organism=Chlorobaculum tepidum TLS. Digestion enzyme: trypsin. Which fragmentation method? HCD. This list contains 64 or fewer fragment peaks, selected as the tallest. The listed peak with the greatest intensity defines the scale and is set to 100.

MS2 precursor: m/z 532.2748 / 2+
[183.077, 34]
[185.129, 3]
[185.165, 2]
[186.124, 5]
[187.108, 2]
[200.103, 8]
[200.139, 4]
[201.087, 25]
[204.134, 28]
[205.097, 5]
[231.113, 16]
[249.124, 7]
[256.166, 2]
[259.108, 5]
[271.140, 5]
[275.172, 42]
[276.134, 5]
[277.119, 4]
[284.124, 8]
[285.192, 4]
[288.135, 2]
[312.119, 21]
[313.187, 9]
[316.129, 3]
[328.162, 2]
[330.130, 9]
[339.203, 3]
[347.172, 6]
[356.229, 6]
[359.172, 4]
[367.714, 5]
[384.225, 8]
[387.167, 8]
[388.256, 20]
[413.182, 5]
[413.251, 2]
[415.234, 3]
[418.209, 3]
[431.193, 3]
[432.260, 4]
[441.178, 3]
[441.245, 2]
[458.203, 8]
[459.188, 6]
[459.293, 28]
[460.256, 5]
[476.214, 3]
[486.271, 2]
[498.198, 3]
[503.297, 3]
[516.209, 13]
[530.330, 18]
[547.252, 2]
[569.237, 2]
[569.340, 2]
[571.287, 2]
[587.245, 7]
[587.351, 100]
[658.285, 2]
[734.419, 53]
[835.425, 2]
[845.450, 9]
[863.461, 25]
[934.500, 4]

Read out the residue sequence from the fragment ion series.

The 2+ precursor ion, m/z 532.2748, has neutral mass 1062.535 Da.

Start at 19.018 (water plus a proton) and follow the y series from the C-terminus:
y2 204.134: +185.116 = a mass that would fit G + K
y3 275.172: +71.038 = A
y4 388.256: +113.084 = L/I
y5 459.293: +71.037 = A
y6 530.330: +71.037 = A
y7 587.351: +57.021 = G
y8 734.419: +147.068 = F
y9 863.461: +129.042 = E
y10 934.500: +71.039 = A
Whole peptide (MH+) minus the last y ion: 129.04 = E

The b series goes from the N-terminus, and its starting value is a proton (1.007):
b2 201.087: +200.080 = a mass that would fit A + E, or C + P
b3 330.130: +129.043 = E

Sequence with mass gaps: EAEFGAALA[185.116 Da]. Mass does not tell L from I, so L stands for either.

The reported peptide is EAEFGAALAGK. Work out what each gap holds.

185.116: GK, 185.116 by calculation
The peptide's calculated mass is 1062.535 Da.

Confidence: 0.99
Matched peaks: 183.08: b2-H2O, 185.13: internal AL, 186.12: y2-H2O, 187.11: y2-NH3, 200.10: internal GAA, 201.09: b2, 204.13: y2, 205.10: internal FG, 249.12: internal EF-CO, 256.17: internal AAL, 259.11: internal EF-H2O, 275.17: y3, 276.13: internal FGA, 277.12: internal EF, 312.12: b3-H2O, 313.19: internal GAAL, 330.13: b3, 347.17: internal FGAA, 367.71: y8²⁺, 388.26: y4, 459.19: b4-H2O, 459.29: y5, 516.21: b5-H2O, 530.33: y6, 587.25: b6-H2O, 587.35: y7, 658.29: b7-H2O, 734.42: y8, 845.45: y9-H2O, 863.46: y9, 934.50: y10